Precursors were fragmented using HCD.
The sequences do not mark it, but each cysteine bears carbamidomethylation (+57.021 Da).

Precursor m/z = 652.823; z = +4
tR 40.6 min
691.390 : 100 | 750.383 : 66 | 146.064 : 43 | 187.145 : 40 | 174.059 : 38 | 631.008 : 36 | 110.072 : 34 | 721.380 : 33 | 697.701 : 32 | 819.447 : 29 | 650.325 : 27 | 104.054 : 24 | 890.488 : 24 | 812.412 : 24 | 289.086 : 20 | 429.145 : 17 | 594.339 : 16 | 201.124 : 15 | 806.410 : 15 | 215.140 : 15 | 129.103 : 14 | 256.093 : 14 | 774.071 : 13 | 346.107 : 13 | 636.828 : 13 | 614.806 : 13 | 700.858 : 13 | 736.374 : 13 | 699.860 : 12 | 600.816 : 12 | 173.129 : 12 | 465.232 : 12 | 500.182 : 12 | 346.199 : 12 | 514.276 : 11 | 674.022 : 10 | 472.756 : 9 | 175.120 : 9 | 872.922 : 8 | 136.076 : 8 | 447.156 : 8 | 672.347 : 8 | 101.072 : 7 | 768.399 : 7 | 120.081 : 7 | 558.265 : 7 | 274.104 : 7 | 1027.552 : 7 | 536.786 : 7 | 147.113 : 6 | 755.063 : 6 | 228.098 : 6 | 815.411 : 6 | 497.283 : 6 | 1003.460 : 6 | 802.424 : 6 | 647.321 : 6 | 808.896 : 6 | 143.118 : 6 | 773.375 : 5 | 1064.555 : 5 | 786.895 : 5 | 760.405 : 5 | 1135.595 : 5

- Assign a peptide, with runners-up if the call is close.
  [+42.0106]-MDGTAAEPRPGAGSLQHAQPPPQPR [99%]

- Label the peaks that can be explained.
  691.390 y6, 146.064 a1, 174.059 b1, 631.008 y18+++, 110.072 imm(H), 721.380 y21+++, 697.701 y20+++, 819.447 y7, 104.054 imm(M), 890.488 y8, 812.412 y24+++, 289.086 b2, 429.145 b4-H2O, 594.339 y5, 201.124 internal-SL, 256.093 internal-DGT-H2O, 774.071 y23+++, 346.107 b3, 173.129 internal-SL-CO, 500.182 b5-H2O, 346.199 y6++, 514.276 y9++, 674.022 y19+++, 175.120 y1, 447.156 b4, 101.072 imm(Q), 274.104 internal-DGT, 1027.552 y9, 755.063 y22+++, 497.283 y4, 802.424 y7-NH3

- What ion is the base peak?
  m/z 691.390 is due to y6, that is, the last 6 residues (PPPQPR), charge 1+.

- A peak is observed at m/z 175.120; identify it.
  The peak at m/z 175.120 is the ion y1, which here means the last residue (R), charge 1+.

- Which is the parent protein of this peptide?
  3-phosphoinositide-dependent protein kinase 1 (PDPK1, O15530), residues 51 to 75; the same sequence is also encoded elsewhere (other genes: 1).

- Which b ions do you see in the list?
  b1, b2, b3 and b4.